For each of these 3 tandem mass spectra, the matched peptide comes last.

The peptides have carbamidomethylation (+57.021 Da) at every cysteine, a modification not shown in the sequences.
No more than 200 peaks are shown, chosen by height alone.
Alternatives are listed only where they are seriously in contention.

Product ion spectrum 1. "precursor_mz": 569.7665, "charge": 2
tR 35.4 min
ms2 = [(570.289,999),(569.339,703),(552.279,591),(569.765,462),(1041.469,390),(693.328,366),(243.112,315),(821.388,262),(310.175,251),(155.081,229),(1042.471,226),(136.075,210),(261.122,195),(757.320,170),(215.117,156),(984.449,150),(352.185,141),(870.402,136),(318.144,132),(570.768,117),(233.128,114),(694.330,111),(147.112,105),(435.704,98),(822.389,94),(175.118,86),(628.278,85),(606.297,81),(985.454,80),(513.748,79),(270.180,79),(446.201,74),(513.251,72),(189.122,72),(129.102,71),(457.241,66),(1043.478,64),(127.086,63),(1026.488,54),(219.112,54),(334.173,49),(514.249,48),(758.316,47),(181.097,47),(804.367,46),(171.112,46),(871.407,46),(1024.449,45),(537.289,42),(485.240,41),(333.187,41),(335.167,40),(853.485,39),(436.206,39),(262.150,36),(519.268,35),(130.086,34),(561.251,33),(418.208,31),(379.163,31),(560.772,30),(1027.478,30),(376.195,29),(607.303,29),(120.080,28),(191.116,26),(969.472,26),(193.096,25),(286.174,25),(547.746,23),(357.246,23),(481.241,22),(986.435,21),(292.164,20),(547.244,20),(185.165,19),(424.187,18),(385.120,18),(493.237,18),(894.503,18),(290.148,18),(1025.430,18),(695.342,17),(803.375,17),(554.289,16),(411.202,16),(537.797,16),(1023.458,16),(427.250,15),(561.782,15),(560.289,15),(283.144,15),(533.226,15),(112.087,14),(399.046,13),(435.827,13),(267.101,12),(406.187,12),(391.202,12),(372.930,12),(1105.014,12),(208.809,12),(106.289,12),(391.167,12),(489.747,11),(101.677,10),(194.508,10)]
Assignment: PGYQSSWASR
Est. probability: 99%
Measured neutral mass: 1137.518 Da
Residues whose order the peaks leave open: none
Fragment ions:
569.77,prec++
1041.47,y9+
693.33,y6+
821.39,y7+
155.08,b2+
1042.47,y9+ 13C
136.08,Y immonium
984.45,y8+
318.14,b3+
694.33,y6+ 13C
822.39,y7+ 13C
175.12,y1+
606.30,y5+
985.45,y8+ 13C
446.20,b4+
1043.48,y9+ 13C2
127.09,a2+
804.37,y7-NH3+
1024.45,y9-NH3+
333.19,y3+
262.15,y2+
519.27,y4+
561.25,prec-NH3++
418.21,a4+
607.30,y5+ 13C
290.15,a3+
803.38,y7-H2O+
1023.46,y9-H2O+
112.09,R-NH3 immonium

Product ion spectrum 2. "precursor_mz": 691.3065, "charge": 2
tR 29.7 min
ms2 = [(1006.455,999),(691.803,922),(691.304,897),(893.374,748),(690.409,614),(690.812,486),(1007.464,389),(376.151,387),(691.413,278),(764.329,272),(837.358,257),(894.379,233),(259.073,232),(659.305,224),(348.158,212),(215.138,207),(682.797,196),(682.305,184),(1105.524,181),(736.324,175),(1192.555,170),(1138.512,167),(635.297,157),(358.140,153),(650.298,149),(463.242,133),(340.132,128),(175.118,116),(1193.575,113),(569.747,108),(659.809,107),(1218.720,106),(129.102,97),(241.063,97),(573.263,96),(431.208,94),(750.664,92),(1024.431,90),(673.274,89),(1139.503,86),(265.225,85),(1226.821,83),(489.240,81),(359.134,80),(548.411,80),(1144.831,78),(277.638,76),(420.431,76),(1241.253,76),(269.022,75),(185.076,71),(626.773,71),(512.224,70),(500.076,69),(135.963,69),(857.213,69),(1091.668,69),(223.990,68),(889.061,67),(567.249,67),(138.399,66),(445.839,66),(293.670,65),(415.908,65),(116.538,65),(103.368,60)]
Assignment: [Acetyl]-M[Oxidation]SVIEEGDCKR
Est. probability: 99%
Measured neutral mass: 1380.598 Da
Residues whose order the peaks leave open: E6-D8, C9-K10
Fragment ions:
1006.46,y8+
691.80,prec++ 13C
691.30,prec++
893.37,y7+
1007.46,y8+ 13C
376.15,b3+
764.33,y6+
894.38,y7+ 13C
259.07,b2-H2O+
659.31,prec-CH4SO++
348.16,a3+
682.80,prec-NH3++
682.31,prec-H2O++
1105.52,y9+
1192.56,y10+
358.14,b3-H2O+
463.24,y3+
175.12,y1+
659.81,prec-CH4SO++ 13C

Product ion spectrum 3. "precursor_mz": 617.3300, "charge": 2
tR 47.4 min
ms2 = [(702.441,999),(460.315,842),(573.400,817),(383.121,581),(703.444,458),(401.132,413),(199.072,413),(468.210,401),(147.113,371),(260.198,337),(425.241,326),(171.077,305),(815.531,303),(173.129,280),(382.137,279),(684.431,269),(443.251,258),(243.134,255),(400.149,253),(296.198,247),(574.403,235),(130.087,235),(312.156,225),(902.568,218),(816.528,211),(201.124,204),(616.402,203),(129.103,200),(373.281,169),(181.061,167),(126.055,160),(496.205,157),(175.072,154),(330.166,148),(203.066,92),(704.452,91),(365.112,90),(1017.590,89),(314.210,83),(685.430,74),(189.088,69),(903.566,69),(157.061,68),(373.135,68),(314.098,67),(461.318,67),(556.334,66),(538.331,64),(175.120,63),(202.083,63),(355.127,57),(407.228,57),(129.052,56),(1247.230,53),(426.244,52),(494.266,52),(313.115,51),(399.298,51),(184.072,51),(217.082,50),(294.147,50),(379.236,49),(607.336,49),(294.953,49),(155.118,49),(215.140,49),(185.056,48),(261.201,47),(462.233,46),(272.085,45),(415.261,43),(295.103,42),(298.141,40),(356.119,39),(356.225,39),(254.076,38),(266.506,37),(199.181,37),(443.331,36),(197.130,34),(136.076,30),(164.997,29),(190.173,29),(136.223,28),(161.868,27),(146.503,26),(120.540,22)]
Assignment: ESN[Deamidated]SLEISLIK
Est. probability: 90%
Measured neutral mass: 1232.645 Da
Residues whose order the peaks leave open: E1-S2
Fragment ions:
702.44,y6+
460.32,y4+
573.40,y5+
703.44,y6+ 13C
401.13,b4-H2O+
199.07,b2-H2O+
147.11,y1+
260.20,y2+
815.53,y7+
173.13,SL-CO internal
684.43,y6-H2O+
443.25,SLEI internal
243.13,LE internal
296.20,ISL-H2O internal
574.40,y5+ 13C
130.09,y1-NH3+
312.16,SLE-H2O internal
902.57,y8+
816.53,y7+ 13C
201.12,SL internal
129.10,y1-H2O+
373.28,y3+
175.07,SN[Deamidated]-CO internal
330.17,SLE internal
203.07,SN[Deamidated] internal
704.45,y6+ 13C2
1017.59,y9+
314.21,ISL internal
685.43,y6-H2O+ 13C
189.09,a2+
903.57,y8+ 13C
314.10,b3-H2O+
461.32,y4+ 13C
217.08,b2+
215.14,LE-CO internal
185.06,SN[Deamidated]-H2O internal
261.20,y2+ 13C

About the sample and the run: Sampled organism(s): Homo sapiens. The digestion used trypsin. MS/MS fragmentation: HCD.